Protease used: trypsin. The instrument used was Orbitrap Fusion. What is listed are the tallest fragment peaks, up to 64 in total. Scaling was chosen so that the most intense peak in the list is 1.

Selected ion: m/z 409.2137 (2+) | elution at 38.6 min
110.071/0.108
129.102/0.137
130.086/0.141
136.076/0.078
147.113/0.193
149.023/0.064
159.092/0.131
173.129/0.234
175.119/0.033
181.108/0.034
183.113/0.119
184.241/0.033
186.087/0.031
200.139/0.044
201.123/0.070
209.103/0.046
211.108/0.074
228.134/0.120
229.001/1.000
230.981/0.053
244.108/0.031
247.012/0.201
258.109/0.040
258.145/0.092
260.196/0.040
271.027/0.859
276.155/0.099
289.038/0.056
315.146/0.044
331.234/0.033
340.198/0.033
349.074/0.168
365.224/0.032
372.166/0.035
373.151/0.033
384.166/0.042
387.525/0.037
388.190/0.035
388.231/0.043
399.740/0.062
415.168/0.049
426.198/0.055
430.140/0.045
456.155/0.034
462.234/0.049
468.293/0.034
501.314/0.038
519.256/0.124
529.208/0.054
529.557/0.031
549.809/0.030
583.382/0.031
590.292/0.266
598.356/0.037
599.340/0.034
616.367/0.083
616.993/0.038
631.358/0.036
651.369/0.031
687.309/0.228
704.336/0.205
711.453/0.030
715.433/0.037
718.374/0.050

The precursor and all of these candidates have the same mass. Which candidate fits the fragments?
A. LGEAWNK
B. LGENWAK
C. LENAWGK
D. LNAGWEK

Best fit: D
b and y ions matched: 2 for A, 2 for B, 2 for C and 7 for D.

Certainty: confident
Fragment ions: 147.113 y1; 276.155 y2; 462.234 y3; 519.256 y4; 590.292 y5; 704.336 y6; 228.134 b2; 129.102 y1-H2O; 130.086 y1-NH3; 258.145 y2-H2O; 687.309 y6-NH3; 211.108 b2-NH3; 200.139 a2; 315.146 internal AGW; 373.151 internal GWE; 159.092 W immonium